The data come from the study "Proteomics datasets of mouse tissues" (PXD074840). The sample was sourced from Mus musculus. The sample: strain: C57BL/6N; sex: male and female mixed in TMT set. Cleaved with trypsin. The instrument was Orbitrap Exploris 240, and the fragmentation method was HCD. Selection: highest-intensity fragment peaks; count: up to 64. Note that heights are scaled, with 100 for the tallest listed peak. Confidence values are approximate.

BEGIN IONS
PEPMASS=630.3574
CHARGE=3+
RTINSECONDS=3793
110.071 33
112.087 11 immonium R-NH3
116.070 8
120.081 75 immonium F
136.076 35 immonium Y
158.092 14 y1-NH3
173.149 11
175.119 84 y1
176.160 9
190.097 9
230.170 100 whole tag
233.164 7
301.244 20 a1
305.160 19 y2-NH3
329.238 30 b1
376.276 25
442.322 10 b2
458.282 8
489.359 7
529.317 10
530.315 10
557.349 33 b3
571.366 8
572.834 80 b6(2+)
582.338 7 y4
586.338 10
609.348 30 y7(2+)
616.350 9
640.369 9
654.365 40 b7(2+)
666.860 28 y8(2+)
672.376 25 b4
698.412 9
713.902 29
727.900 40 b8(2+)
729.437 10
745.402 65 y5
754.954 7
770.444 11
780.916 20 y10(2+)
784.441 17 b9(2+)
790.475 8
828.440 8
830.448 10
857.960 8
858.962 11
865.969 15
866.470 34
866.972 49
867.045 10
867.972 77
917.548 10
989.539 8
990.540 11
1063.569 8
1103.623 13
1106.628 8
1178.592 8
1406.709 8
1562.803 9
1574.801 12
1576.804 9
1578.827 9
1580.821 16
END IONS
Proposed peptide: [TMT6plex]-VLDDK[TMT6plex]DYFLFR
Assignment confidence: firm
Elemental formula: C84[13C]8H139N17[15N]2O23
Mass error: +0.2 ppm
Intensity explained: 57%
Cleavages seen: 9 of 10
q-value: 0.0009
Precursor neutral mass: 1888.050 Da